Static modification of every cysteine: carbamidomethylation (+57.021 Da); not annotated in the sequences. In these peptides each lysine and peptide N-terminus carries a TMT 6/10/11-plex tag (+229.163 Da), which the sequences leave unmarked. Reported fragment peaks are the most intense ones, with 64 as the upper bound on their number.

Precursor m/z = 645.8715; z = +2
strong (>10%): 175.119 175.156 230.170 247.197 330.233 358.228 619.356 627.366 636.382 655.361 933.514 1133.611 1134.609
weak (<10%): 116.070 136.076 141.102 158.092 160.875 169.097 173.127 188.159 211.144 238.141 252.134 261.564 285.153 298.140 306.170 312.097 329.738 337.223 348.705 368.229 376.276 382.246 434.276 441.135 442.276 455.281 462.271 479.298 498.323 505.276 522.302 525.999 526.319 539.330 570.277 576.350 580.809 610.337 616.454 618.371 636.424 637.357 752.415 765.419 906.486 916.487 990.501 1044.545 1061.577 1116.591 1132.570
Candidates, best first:
1. QPAEPPGPLR - 99%
Mods: only the fixed ones
Formula: C55[13C]4H96N15[15N]O16
Precursor error: -0.8 ppm
Intensity explained: 73%
Cleavages seen: 8 of 9
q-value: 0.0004
Source protein: Tensin-1 (Tns1, E9Q0S6)
Position in protein: 1040-1049
Organism: Mus musculus
Measured neutral mass: 1289.728 Da
Fragment annotation: 636.382 y6 | 933.514 y9 | 230.170 intact tag | 358.228 b1 | 655.361 b4 | 330.233 a1 | 619.356 y6-NH3 | 175.119 y1 | 627.366 a4 | 526.319 b3 | 637.357 p-NH3^2+ | 522.302 y5-NH3 | 462.271 int PPGPL | 539.330 y5 | 906.486 b7 | 368.229 y3-NH3 | 498.323 a3 | 916.487 y9-NH3 | 158.092 y1-NH3 | 211.144 int PL | 298.140 int PAE | 442.276 y4 | 765.419 y7 | 752.415 b5 | 169.097 int PA | 455.281 b2 | 252.134 int PPG | 141.102 int PA-CO

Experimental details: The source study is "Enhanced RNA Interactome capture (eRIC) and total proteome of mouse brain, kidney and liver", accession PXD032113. Sampled organism(s): Mus musculus. Sample conditions: strain: C57BL/6J; genotype: wild type. Digest: trypsin. The spectra were recorded on Orbitrap Fusion Lumos.